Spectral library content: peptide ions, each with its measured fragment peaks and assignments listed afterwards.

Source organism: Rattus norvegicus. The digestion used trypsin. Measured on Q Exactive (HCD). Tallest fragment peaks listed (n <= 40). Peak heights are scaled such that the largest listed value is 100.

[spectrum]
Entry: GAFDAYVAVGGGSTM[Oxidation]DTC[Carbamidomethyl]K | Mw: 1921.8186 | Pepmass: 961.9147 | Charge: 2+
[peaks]
1029.397   100 "y10"
1199.495   71 "y12"
965.389   63
1128.470   49 "y11"
1135.498   45 "y12-64"
945.450   34
261.123   30
1087.533   30
1298.569   30 "y13"
391.162   29 "b4"
1064.458   28
625.256   27 "b6"
972.365   24 "y9"
523.218   24 "y4"
1129.450   22
966.404   22
944.479   19
263.103   18 "int(FD)"
1324.652   17
1462.632   17
462.195   16 "b5"
213.536   14
1461.590   14
334.177   14 "int(AYV)"
561.266   14
724.340   14 "b7"
235.107   13 "int(AY)"
233.130   13
300.794   13
607.251   13 "b6-18"
478.189   13
175.119   13
334.138   13 "int(AFD)"
632.306   13
639.468   12
706.336   12
490.226   12
307.143   12 "y2"
795.373   12 "b8"
1026.505   11
Confidence: 0.99

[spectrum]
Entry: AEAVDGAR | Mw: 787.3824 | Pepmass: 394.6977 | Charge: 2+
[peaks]
175.119   100 "y1"
560.316   84
147.113   42
588.306   41 "y6"
237.135   37
303.177   36 "y3"
173.092   34 "a2"
246.157   30 "y2"
166.062   27
432.256   27
671.345   26
201.087   25 "b2"
546.289   23
228.134   22
143.118   21
197.130   19
158.093   18 "y1-17"
211.109   18
266.125   16
418.206   16 "y4"
534.257   15
304.160   15
547.248   15
209.140   14
207.114   13
688.380   13
300.820   13
229.130   13 "y2-17"
544.284   12
413.190   12
551.285   12
545.294   11
220.110   11
543.294   11
155.081   11
286.150   11 "y3-17"
617.357   11
517.273   10 "y5"
185.092   10
258.146   10
Confidence: 0.99